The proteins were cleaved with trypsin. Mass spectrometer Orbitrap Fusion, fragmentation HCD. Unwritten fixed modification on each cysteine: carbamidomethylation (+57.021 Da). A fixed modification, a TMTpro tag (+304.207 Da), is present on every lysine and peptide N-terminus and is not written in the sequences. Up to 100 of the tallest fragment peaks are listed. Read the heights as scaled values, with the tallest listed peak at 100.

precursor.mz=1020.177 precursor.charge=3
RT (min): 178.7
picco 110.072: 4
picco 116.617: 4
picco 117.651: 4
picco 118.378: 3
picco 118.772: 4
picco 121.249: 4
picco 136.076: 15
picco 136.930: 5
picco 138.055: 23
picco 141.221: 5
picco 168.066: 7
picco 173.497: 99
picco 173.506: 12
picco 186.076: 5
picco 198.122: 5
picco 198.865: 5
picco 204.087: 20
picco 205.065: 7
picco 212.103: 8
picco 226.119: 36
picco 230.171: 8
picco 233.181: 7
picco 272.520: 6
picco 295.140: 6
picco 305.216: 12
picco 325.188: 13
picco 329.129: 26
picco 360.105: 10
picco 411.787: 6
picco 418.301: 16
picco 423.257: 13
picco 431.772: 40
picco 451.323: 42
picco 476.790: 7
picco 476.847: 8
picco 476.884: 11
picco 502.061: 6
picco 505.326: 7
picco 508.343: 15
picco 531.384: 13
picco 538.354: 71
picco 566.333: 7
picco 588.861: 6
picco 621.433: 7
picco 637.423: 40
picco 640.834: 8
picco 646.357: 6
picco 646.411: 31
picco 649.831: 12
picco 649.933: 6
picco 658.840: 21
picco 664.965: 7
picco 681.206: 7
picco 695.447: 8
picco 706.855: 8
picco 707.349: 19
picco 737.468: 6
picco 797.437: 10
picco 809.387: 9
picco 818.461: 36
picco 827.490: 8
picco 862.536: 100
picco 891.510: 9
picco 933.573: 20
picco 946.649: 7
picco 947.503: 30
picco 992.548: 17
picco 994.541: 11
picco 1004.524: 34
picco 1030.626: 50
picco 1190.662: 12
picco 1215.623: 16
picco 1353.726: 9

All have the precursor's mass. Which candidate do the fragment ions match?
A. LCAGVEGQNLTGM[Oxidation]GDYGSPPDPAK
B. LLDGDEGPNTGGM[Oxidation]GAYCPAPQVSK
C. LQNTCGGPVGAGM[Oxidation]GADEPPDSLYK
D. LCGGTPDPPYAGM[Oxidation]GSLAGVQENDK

LLDGDEGPNTGGM[Oxidation]GAYCPAPQVSK, labeled B.

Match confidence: 0.99
What each peak is: [(136.076, "imm. Y"), (205.065, "int(GM[Oxidation])"), (212.103, "int(PN)"), (226.119, "int(PQ)"), (305.216, "whole tag"), (325.188, "int(PQV)"), (329.129, "int(CPA)"), (418.301, "b1+"), (423.257, "y5-NH3++"), (431.772, "y5++"), (451.323, "y1+"), (531.384, "b2+"), (538.354, "y2+"), (637.423, "y3+"), (646.411, "b3+"), (818.461, "b5+"), (862.536, "y5+"), (933.573, "y6+"), (947.503, "b6+"), (1004.524, "b7+"), (1030.626, "y7+"), (1190.662, "y8+"), (1215.623, "b9+"), (1353.726, "y9+")]